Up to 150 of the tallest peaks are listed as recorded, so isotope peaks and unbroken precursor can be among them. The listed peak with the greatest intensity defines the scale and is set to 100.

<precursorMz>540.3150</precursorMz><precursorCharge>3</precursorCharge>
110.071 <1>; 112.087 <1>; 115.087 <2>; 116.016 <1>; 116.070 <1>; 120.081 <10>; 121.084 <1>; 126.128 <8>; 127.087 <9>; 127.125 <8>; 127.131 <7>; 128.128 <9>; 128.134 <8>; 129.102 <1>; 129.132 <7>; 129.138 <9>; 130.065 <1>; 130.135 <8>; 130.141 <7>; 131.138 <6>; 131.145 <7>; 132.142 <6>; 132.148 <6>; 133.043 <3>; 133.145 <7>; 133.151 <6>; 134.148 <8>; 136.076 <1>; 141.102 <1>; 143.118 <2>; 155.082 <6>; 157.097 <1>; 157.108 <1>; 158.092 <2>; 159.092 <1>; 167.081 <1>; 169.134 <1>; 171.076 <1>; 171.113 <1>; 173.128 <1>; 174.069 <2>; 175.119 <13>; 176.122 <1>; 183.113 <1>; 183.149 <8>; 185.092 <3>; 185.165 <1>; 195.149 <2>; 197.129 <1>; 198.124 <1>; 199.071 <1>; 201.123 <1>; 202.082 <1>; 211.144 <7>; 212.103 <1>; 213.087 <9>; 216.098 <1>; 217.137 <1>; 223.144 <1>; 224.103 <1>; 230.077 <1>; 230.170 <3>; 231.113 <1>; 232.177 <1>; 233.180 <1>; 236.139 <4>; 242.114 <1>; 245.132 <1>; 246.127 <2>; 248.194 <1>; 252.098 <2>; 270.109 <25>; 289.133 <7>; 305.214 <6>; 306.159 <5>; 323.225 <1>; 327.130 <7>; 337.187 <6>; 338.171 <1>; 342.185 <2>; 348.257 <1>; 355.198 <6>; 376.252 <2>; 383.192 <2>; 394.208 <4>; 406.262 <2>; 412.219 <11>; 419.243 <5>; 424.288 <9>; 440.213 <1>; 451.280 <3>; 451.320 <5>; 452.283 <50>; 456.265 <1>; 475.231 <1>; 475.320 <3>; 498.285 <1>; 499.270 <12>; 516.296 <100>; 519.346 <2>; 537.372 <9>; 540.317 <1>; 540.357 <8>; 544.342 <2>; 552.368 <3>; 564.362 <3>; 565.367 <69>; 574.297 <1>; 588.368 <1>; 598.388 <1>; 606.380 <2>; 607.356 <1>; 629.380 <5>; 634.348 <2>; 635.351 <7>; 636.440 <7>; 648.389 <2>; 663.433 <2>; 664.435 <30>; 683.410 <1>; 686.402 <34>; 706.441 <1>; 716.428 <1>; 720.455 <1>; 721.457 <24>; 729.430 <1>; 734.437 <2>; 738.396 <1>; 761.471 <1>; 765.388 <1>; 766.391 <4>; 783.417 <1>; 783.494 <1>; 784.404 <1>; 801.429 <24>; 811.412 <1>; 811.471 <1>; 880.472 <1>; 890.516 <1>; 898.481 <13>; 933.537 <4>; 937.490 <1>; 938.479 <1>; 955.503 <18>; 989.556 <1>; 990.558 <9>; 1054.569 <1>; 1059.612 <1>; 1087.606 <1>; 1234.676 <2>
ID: [TMTpro]-FLVGPDGIPIMR (0.99)
Mods: a TMTpro tag on the N-terminus
Elemental formula: C69[13C]7H124N16[15N]2O18S
Calculated mass: 1617.9237 Da
Precursor mass error: -0.3 ppm
Explained intensity: 82%
Bond coverage: 11 of 11
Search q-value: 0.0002
Protein's organism: Rattus norvegicus
Observed mass: 1617.923 Da
Explained peaks: 112.087 R-NH3 immonium, 120.081 F immonium, 121.084 F immonium iso1, 126.128 reporter, 127.087 internal GP-CO, 127.125 reporter, 127.131 reporter, 128.128 reporter, 128.134 reporter, 129.102 internal VG-CO, 129.132 reporter, 129.138 reporter, 130.135 reporter, 130.141 reporter, 131.138 reporter, 131.145 reporter, 132.142 reporter, 132.148 reporter, 133.145 reporter, 133.151 reporter, 134.148 reporter, 143.118 internal GI-CO, 155.082 internal GP, 157.097 internal VG, 157.108 y1-H2O, 158.092 y1-NH3, 171.113 internal GI, 175.119 y1, 176.122 y1 iso1, 183.149 internal IP-CO, 185.092 internal PD-CO, 211.144 internal IP, 213.087 internal PD, 217.137 internal IM-CO, 245.132 internal IM, 270.109 internal GPD, 289.133 y2-NH3, 305.214 intact tag, 306.159 y2, 327.130 internal GPDG, 342.185 internal PIM, 383.192 internal PDGI, 419.243 y3, 424.288 a1, 452.283 b1, 498.285 y4-H2O, 499.270 y4-NH3, 516.296 y4, 537.372 a2, 540.317 prec^3+, 565.367 b2, 629.380 y5, 636.440 a3, 664.435 b3, 686.402 y6, 721.457 b4, 783.417 y7-H2O, 784.404 y7-NH3, 801.429 y7, 880.472 y8-H2O, 898.481 y8, 933.537 b6, 937.490 y9-H2O, 938.479 y9-NH3, 955.503 y9, 990.558 b7, 1054.569 y10

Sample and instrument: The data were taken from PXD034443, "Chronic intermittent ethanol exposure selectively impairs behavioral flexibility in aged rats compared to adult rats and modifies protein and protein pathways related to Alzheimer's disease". Source organism: Rattus norvegicus. Recorded for this sample: material: hippocampus; time: young adult (8 weeks old at start); tmt mix: ethanol gavage and water gavage rats; fraction: 14. Enzyme used for proteolysis: trypsin. The data come from Q Exactive HF.